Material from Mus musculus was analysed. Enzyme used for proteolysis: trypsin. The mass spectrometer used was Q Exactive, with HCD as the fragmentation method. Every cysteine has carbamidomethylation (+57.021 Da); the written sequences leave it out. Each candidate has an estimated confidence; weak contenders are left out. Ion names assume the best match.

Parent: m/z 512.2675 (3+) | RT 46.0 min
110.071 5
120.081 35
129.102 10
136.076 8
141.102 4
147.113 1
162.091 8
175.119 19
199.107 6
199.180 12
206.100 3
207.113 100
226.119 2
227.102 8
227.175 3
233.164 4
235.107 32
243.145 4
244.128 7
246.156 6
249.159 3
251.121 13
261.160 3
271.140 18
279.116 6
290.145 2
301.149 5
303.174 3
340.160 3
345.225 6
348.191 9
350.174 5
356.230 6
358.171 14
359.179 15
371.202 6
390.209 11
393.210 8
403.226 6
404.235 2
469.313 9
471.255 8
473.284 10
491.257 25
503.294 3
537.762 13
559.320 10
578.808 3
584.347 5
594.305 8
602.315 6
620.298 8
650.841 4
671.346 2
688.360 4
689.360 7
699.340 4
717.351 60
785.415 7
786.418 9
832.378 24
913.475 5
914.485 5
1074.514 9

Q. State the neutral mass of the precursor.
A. A neutral mass of 1533.781 Da follows from (m/z − 1.00728) × 3.

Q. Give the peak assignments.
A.
207.113  a2+
717.351  y6+
120.081  imm. F
235.107  b2+
491.257  y4+
832.378  y7+
175.119  y1+
359.179  y6++
358.171  internal K(+114.04)D
537.762  y8++
199.180  internal LL-CO
390.209  y3+
348.191  b3+
469.313  internal LLK(+114.04)
1074.514  y8+
471.255  internal LK(+114.04)D
227.102  internal PE
594.305  y9++
620.298  y5+
356.230  internal LK(+114.04)
199.107  internal PE-CO
350.174  y6-H2O++
650.841  y10++
699.340  y6-H2O+
233.164  internal FL-CO
227.175  internal LL
303.174  y2+
261.160  internal FL

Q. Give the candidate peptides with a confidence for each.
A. SFLLK(+114.04)DPETSQR - high